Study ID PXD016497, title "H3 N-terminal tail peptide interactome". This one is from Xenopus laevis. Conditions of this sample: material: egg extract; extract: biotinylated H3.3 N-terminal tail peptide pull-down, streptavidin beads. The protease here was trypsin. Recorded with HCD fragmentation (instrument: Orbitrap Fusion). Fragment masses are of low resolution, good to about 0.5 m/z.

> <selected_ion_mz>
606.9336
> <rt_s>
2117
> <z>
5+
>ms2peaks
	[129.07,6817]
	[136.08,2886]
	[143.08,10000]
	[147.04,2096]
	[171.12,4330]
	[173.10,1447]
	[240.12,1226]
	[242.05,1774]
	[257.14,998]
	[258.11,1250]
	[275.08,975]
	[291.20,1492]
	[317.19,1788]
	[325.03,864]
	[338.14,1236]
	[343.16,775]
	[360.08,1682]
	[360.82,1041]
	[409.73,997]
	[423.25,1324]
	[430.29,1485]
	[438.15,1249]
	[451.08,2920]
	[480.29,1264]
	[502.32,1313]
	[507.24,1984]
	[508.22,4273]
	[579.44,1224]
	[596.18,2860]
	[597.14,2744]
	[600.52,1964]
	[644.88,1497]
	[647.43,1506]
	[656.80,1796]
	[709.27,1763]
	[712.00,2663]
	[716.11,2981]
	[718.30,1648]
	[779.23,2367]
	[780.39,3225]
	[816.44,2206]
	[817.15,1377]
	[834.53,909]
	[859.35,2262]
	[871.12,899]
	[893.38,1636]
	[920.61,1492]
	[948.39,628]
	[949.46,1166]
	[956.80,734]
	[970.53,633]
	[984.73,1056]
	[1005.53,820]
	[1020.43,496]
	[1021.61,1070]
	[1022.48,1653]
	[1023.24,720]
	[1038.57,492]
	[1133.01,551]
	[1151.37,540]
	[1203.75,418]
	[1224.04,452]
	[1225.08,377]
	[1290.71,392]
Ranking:
1) AVATIKPAHVLQEKEEQHQIAISAYQK (almost certain, 99%)
Molecular formula: C135H220N38O41 | Calculated monoisotopic mass: 3029.6298 Da | Mass error: +0.6 ppm | Matched intensity: 44% | Cleavages seen: 13 of 26 | Measured neutral mass: 3029.632 Da | Order not fixed by the main ion series: A1-V2, I5-K6, P7-V10, L11-H18, S23-A24
Peaks accounted for:
147.04  y(1)
275.08  y(2)
438.15  y(3)
596.18  y(5)
709.27  y(6)
780.39  y(7)
893.38  y(8)
1021.61  y(9)
1022.48  y(17)²⁺
1224.04  y(21)²⁺
816.44  y(21)³⁺
171.12  b(2)
242.05  b(3)
343.16  b(4)
1005.53  b(18)²⁺
129.07  y(1)-H2O
257.14  y(2)-H2O
325.03  b(4)-H2O
970.53  b(10)-H2O
143.08  a(2)
136.08  immonium Y